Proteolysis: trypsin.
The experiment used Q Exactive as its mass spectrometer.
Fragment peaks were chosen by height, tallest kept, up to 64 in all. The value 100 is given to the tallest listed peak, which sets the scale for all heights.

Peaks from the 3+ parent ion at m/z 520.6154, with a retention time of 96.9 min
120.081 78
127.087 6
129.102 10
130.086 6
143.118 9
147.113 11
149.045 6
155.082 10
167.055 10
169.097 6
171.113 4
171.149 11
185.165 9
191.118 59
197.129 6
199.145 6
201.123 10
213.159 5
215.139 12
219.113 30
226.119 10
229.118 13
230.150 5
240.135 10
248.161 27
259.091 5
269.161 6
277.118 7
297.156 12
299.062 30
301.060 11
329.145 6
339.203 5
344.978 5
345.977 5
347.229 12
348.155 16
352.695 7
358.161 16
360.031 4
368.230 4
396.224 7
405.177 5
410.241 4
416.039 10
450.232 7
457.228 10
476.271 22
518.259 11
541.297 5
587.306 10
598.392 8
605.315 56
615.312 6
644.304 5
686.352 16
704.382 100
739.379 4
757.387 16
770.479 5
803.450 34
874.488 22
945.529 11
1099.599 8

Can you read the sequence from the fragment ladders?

The 3+ precursor ion, m/z 520.6154, has neutral mass 1558.824 Da.

From the C-terminus, the y series, with water plus one proton (19.018) as its origin:
y1 147.113: +128.095 = K
y2 248.161: +101.048 = T
y3 347.229: +99.068 = V
y4 476.271: +129.042 = E
y5 605.315: +129.044 = E
y6 704.382: +99.067 = V
y7 803.450: +99.068 = V
y8 874.488: +71.038 = A
y? 1099.599: +225.111 = a gap that may be P + Q (this step gives no order)
Interval from the last y ion to the full peptide (MH+): 460.23 = an unread stretch

b series, N-terminal end first, starting from the mass of a proton (1.007):
b2 219.113: +218.106 = a gap that may be A + F (this step gives no order)
b3 348.155: +129.042 = E
b5 518.259: +170.104 = a gap that may be A + V, or G + L/I (this step gives no order)
b7 686.352: +168.093 = a gap that may be A + P (this step gives no order)
b8 757.387: +71.035 = A

The complement of y 1099.599 lies 113.08 from b 348.155: L/I
The complement of y 1099.599 lies 57.02 from b 518.259: G

These singly charged ions give only part of the sequence: {218.106}ELG{168.093}AVVEEVTK. Leu and Ile weigh the same, so both are written L.

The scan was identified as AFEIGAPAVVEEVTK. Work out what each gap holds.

The gap of 218.106 is AF, calculated 218.106.
The gap of 168.093 is AP, calculated 168.090.
The peptide's calculated mass is 1558.824 Da.

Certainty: good
Peaks accounted for:
mz,ion
120.081,Imm-F
129.102,y1-H2O
130.086,y1-NH3
143.118,int. IG-CO
147.113,y1
169.097,int. AP
171.113,int. IG
171.149,int. VV-CO
191.118,a2
199.145,int. VV
201.123,int. VT
219.113,b2
226.119,int. GAP
229.118,int. VE
230.150,y2-H2O
240.135,int. APA
248.161,y2
259.091,int. EE
277.118,int. FE
297.156,int. GAPA
339.203,int. IGAP
347.229,y3
348.155,b3
352.695,y6(2+)
358.161,int. VEE
457.228,int. VVEE
476.271,y4
518.259,b5
541.297,y11-H2O(2+)
587.306,y5-H2O
605.315,y5
686.352,b7
704.382,y6
739.379,b8-H2O
757.387,b8
803.450,y7
874.488,y8
1099.599,y11